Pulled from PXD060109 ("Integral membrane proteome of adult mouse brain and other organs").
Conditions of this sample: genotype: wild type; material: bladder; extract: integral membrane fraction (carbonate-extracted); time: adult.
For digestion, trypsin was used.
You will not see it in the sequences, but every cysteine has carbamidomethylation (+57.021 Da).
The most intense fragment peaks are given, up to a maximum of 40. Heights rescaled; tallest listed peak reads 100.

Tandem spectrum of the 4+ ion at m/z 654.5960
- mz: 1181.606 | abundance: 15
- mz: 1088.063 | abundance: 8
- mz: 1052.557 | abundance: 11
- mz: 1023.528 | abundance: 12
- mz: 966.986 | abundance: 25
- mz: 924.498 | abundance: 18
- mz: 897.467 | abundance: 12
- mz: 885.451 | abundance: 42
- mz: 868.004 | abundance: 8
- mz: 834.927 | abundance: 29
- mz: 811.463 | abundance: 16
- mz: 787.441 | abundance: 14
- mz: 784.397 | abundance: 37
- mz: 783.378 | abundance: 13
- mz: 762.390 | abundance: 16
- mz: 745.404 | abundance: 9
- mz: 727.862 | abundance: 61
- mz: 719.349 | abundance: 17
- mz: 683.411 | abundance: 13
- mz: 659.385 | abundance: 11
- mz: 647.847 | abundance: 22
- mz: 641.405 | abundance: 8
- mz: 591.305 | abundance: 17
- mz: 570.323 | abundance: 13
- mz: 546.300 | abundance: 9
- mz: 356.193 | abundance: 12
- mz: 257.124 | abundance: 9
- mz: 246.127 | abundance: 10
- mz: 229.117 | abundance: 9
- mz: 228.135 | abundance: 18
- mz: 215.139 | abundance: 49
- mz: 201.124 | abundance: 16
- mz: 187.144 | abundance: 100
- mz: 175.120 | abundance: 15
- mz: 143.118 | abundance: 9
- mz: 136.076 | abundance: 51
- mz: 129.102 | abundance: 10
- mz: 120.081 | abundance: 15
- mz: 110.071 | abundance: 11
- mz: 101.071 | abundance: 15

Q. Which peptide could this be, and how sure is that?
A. TLVQQLYTTLCIEQHQLNKER, almost certain, 99%

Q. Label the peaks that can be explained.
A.
  101.071 imm. Q
  110.071 imm. H
  136.076 imm. Y
  175.120 y1+
  187.144 a2+
  215.139 b2+
  228.135 VQ internal
  257.124 QQ internal
  356.193 VQQ internal
  546.300 y4+
  570.323 b5+
  591.305 y9++
  647.847 y10++
  659.385 y5+
  683.411 b6+
  719.349 y11-NH3++
  727.862 y11++
  784.397 y12++
  787.441 y6+
  834.927 y13++
  885.451 y14++
  924.498 y7+
  966.986 y15++
  1023.528 y16++
  1052.557 y8+
  1181.606 y9+

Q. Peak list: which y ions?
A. y1, y4, y5, y6, y7, y8, y9, y10, y11, y12, y13, y14, y15 and y16.

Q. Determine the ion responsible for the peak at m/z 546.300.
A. It is y4+ at m/z 546.300: the last 4 residues (NKER), charge 1+.